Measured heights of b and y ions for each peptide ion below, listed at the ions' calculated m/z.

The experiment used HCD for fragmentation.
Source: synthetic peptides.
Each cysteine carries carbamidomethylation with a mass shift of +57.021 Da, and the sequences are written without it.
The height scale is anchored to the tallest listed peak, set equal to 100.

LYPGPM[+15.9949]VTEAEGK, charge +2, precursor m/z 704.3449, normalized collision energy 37
147.113 14 (y1)
204.134 64 (y2)
277.155 8 (b2)
333.177 9 (y3)
404.214 18 (y4)
440.708 2 (y8++)
489.234 54 (y9++)
517.745 13 (y10++)
533.257 11 (y5)
566.271 100 (y11++)
634.304 35 (y6)
647.803 2 (y12++)
733.373 31 (y7)
880.408 10 (y8)
977.461 9 (y9)
1034.482 16 (y10)
1131.535 12 (y11)

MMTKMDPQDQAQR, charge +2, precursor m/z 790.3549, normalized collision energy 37
175.119 8 (y1)
263.088 10 (b2)
303.178 1 (y2)
364.136 5 (b3)
374.215 1 (y3)
492.231 1 (b4)
502.273 21 (y4)
608.791 3 (y10++)
617.300 3 (y5)
623.271 4 (b5)
659.314 1 (y11++)
724.835 1 (y12++)
738.298 5 (b6)
745.359 1 (y6)
842.411 100 (y7)
957.438 15 (y8)
1088.479 20 (y9)
1216.574 3 (y10)
1317.622 3 (y11)

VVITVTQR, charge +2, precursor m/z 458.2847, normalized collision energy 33
175.119 25 (y1)
199.144 34 (b2)
303.178 4 (y2)
312.228 2 (b3)
404.225 14 (y3)
503.294 27 (y4)
604.341 69 (y5)
717.425 100 (y6)
816.494 8 (y7)

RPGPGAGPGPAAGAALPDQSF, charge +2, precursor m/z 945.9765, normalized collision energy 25
254.161 12 (b2)
381.177 5 (y3)
522.273 2 (b13++)
536.294 4 (b6)
557.791 9 (b14++)
593.257 100 (y5)
649.852 17 (b16++)
698.378 2 (b17++)
706.341 14 (y6)
747.390 2 (b9)
755.892 2 (b18++)
777.378 3 (y7)
819.921 8 (b19++)
863.437 11 (b20++)
905.436 2 (y9)
915.480 4 (b11)
976.473 1 (y10)
986.517 6 (b12)
1043.538 2 (b13)
1114.575 7 (b14)
1185.612 12 (b15)
1298.696 72 (b16)
1355.659 1 (y15)
1510.776 2 (b18)
1637.792 2 (y19)
1638.835 1 (b19)

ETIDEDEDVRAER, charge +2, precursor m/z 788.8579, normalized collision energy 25
175.119 23 (y1)
231.098 3 (b2)
373.201 2 (y6++)
375.199 9 (y3)
437.723 42 (y7++)
459.209 3 (b4)
495.236 17 (y8++)
531.300 2 (y4)
559.757 100 (y9++)
588.251 3 (b5)
617.271 9 (y10++)
630.368 47 (y5)
673.813 6 (y11++)
703.278 9 (b6)
724.337 36 (y12++)
745.395 9 (y6)
874.438 12 (y7)
947.348 18 (b8)
989.465 5 (y8)
1202.517 6 (b10)
1233.534 2 (y10)
1402.597 18 (b12)

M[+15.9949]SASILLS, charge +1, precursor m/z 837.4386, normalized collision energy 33
235.075 100 (b2)
306.112 89 (b3)
393.144 52 (b4)
506.228 28 (b5)
619.312 16 (b6)

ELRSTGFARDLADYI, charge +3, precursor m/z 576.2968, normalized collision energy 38
132.102 17 (y1)
295.165 4 (y2)
399.235 2 (b3)
509.775 3 (b9++)
567.289 13 (b10++)
623.831 4 (b11++)
644.336 2 (b6)
659.349 6 (b12++)
716.863 100 (b13++)
791.405 1 (b7)
798.394 5 (b14++)

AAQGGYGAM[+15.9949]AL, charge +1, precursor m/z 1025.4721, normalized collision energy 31
143.081 9 (b2)
271.140 32 (b3)
328.162 17 (b4)
350.174 100 (y3)
385.183 34 (b5)
421.212 19 (y4)
478.233 20 (y5)
548.246 53 (b6)
605.268 41 (b7)
641.296 46 (y6)
676.305 63 (b8)
698.318 22 (y7)
755.339 30 (y8)
823.340 36 (b9)
883.398 18 (y9)
894.377 18 (b10)

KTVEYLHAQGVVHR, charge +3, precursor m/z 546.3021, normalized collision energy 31
175.119 30 (y1)
230.150 14 (b2)
312.178 7 (y2)
329.218 7 (b3)
383.720 6 (y7++)
411.246 11 (y3)
436.237 16 (b7++)
452.249 37 (y8++)
458.261 2 (b4)
471.756 7 (b8++)
508.791 11 (y9++)
510.315 4 (y4)
535.785 6 (b9++)
564.296 3 (b10++)
567.336 34 (y5)
590.323 28 (y10++)
621.324 3 (b5)
654.844 37 (y11++)
695.395 31 (y6)
704.378 100 (y12++)
731.894 2 (b13++)
734.408 9 (b6)
754.902 68 (y13++)
766.432 45 (y7)
871.467 3 (b7)
903.491 26 (y8)
942.504 3 (b8)
1016.575 5 (y9)
1179.638 2 (y10)
1308.681 3 (y11)

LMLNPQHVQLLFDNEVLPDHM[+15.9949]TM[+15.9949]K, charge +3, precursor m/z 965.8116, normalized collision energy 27
147.113 7 (y1)
245.132 32 (b2)
358.216 7 (b3)
395.196 4 (y3)
446.189 25 (y7++)
472.259 18 (b4)
502.731 14 (y8++)
531.282 7 (b9++)
552.265 11 (y9++)
587.824 18 (b10++)
644.366 11 (b11++)
673.808 7 (y11++)
679.290 14 (y5)
775.413 11 (b13++)
804.855 4 (y13++)
832.435 11 (b14++)
834.429 4 (b7)
891.370 100 (y7)
896.956 50 (b15++)
933.497 11 (b8)
946.490 18 (b16++)
1004.454 32 (y8)
1061.556 14 (b9)
1100.032 11 (y18++)
1103.522 14 (y9)
1174.640 21 (b10)
1177.602 4 (b20++)
1212.588 36 (y20++)
1232.565 4 (y10)
1269.609 11 (y21++)
1287.724 21 (b11)
1326.151 7 (y22++)
1434.793 7 (b12)
1461.635 7 (y12)
1549.820 7 (b13)
1608.703 4 (y13)
1891.974 4 (b16)

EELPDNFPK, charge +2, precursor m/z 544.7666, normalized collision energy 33
147.113 10 (y1)
244.166 21 (y2)
259.092 44 (b2)
359.182 69 (y6++)
372.177 2 (b3)
391.234 6 (y3)
415.724 7 (y7++)
505.277 14 (y4)
620.304 16 (y5)
717.357 100 (y6)
830.441 14 (y7)

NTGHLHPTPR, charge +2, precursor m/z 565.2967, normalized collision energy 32
175.119 9 (y1)
216.098 9 (b2)
272.172 10 (y2)
304.169 1 (y5++)
373.219 2 (y3)
379.191 1 (b7++)
410.178 33 (b4)
429.241 20 (y7++)
457.751 22 (y8++)
470.272 100 (y4)
478.241 2 (b9++)
508.275 16 (y9++)
523.262 30 (b5)
607.331 79 (y5)
660.321 25 (b6)
720.415 42 (y6)
857.474 13 (y7)
914.495 17 (y8)